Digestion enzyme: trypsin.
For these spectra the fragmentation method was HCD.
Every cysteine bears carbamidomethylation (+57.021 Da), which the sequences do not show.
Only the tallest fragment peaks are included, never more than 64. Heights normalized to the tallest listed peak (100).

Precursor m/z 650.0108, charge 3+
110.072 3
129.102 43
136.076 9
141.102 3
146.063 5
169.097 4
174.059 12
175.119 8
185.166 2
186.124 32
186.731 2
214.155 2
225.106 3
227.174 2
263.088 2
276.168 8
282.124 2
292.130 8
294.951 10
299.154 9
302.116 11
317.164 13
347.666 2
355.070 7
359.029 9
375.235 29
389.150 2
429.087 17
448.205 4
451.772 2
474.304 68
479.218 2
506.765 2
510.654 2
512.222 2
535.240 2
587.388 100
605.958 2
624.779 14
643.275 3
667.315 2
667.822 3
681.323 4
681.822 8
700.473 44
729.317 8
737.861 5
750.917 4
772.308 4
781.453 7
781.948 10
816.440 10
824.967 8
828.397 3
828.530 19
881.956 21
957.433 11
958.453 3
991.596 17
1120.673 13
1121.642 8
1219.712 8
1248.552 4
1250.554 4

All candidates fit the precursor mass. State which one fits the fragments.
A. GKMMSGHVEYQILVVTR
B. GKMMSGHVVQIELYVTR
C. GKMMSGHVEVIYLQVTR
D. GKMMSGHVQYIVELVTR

Answer: A
Matched ions (b and y): 23 for A, 13 for B, 16 for C and 13 for D.

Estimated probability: 99%
Fragment annotation: 110.072 -> H immonium, 136.076 -> Y immonium, 169.097 -> b2-NH3, 175.119 -> y1, 186.124 -> b2, 227.174 -> internal IL, 263.088 -> internal MM, 276.168 -> y2, 292.130 -> internal YQ, 299.154 -> b3-H2O, 317.164 -> b3, 375.235 -> y3, 448.205 -> b4, 474.304 -> y4, 479.218 -> b9 2+, 535.240 -> b5, 587.388 -> y5, 624.779 -> b11 2+, 681.323 -> b12 2+, 700.473 -> y6, 729.317 -> b7, 737.861 -> b13 2+, 750.917 -> y13 2+, 816.440 -> y14 2+, 828.530 -> y7, 881.956 -> y15 2+, 957.433 -> b9, 991.596 -> y8, 1219.712 -> y10, 1248.552 -> b11